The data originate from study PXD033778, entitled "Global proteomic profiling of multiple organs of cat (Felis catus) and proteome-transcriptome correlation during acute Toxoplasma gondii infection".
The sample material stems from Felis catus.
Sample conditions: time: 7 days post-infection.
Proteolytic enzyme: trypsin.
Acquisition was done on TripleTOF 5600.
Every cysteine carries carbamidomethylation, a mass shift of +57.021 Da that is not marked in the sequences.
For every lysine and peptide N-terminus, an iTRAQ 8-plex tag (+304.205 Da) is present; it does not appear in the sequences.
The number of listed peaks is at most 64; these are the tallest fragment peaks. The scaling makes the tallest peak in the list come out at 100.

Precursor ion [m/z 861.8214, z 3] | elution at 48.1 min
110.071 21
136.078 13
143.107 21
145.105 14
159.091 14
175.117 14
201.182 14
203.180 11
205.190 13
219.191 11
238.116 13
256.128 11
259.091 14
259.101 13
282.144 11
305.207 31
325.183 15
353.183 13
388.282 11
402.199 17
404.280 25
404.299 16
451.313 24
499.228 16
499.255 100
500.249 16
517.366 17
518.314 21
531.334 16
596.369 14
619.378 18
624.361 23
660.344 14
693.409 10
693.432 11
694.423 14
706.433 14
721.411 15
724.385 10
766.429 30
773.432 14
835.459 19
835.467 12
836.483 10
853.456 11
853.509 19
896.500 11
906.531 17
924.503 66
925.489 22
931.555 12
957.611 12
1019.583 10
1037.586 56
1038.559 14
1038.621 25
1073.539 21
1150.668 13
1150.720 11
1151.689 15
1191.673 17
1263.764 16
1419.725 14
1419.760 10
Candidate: VNTFSALLLEPYKPPSAQ
Confidence in the match: 99%
Alternatives: none
Precursor mass error: -5.6 ppm
Backbone bonds with an ion: 13 of 17
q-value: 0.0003
Source protein: ArsA/GET3 Anion-transporting ATPase-like domain-containing protein (GET3, A0ABI8AKK6)
Position in protein: 331-348
Taxon: Felis catus
Neutral mass: 2582.442 Da
Peaks accounted for: 499.255 = y5, 924.503 = b6, 1037.586 = b7, 766.429 = b4, 404.280 = b1, 518.314 = b2, 835.459 = b5-H2O, 619.378 = b3, 1191.673 = y8, 402.199 = y4, 1263.764 = b9, 136.078 = imm Y, 238.116 = PSA-H2O internal, 353.183 = PPSA internal, 1150.668 = b8, 931.555 = y6, 256.128 = PSA internal, 282.144 = PPS internal, 853.456 = b5, 1019.583 = b7-H2O